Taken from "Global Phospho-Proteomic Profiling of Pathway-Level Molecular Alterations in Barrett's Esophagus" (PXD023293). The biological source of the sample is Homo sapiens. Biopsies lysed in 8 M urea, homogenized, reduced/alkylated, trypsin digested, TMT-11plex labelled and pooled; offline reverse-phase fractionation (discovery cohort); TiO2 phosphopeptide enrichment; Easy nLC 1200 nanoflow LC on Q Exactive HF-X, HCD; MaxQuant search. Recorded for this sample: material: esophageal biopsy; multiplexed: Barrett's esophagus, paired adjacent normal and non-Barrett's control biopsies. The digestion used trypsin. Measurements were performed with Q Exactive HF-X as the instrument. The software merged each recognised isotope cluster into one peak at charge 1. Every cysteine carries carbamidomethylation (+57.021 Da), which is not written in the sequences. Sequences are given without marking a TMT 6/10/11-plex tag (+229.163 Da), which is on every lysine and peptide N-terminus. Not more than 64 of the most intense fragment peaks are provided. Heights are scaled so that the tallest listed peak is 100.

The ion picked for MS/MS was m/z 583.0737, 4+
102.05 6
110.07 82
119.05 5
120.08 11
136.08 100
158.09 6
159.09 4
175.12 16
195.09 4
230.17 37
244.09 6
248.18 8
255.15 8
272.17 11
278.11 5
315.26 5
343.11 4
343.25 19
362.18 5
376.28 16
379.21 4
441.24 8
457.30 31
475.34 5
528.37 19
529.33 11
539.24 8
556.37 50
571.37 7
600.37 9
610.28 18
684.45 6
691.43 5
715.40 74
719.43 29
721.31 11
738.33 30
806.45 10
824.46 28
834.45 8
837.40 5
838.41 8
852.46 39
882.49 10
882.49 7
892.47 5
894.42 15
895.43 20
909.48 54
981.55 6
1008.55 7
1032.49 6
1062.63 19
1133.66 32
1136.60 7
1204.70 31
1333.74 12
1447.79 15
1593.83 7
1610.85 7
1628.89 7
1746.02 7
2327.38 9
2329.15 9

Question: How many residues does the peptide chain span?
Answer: 16 residues long.

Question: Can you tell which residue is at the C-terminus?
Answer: It is arginine (R).

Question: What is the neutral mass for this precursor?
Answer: 2328.266 Da. Working: subtract the proton mass 1.00728 from the m/z, then multiply by 4.

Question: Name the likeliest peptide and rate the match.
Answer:
1. INVYYNEAAGNKYVPR, 99%

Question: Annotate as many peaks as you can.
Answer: 102.05 immonium E, 136.08 immonium Y, 158.09 y1-17, 175.12 y1, 230.17 tag ion, 244.09 internal NE, 255.15 y2-17, 272.17 y2, 278.11 internal YN, 315.26 a1, 343.25 b1, 457.30 b2, 528.37 a3, 529.33 internal GNK, 556.37 b3, 600.37 internal AGNK, 691.43 a4, 715.40 y11-18^2, 719.43 b4, 882.49 b5, 1062.63 y7, 1133.66 y8, 1204.70 y9, 1333.74 y10, 1447.79 y11, 1593.83 y12-17, 1610.85 y12